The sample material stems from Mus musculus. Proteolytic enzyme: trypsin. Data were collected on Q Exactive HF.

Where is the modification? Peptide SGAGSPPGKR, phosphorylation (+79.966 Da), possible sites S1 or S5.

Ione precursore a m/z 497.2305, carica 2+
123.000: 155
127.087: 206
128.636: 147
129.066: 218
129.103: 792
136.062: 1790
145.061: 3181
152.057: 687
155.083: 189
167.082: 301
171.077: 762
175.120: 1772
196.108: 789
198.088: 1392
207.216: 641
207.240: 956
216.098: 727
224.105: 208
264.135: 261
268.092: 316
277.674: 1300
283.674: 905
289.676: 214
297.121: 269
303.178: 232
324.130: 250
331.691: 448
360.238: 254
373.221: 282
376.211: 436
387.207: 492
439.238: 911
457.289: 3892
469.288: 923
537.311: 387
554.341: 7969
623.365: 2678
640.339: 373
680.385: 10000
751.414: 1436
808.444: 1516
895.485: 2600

The location is S5: SGAGS(ph)PPGKR. Looking at b2 at 145.061 and b3 at 216.098, the match is with S5, not with S1.

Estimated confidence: 99%
What each peak is:
y1: 175.120
y3: 360.238
y4: 457.289
y5: 554.341
y5^2: 277.674
b2: 145.061
b3: 216.098
y5-17: 537.311
y6-98: 623.365
y7-98: 680.385
y8-98: 751.414
y8-98^2: 376.211
y9-98: 808.444
b3-18: 198.088
internal PG-28: 127.087
internal GA: 129.066
internal PG: 155.083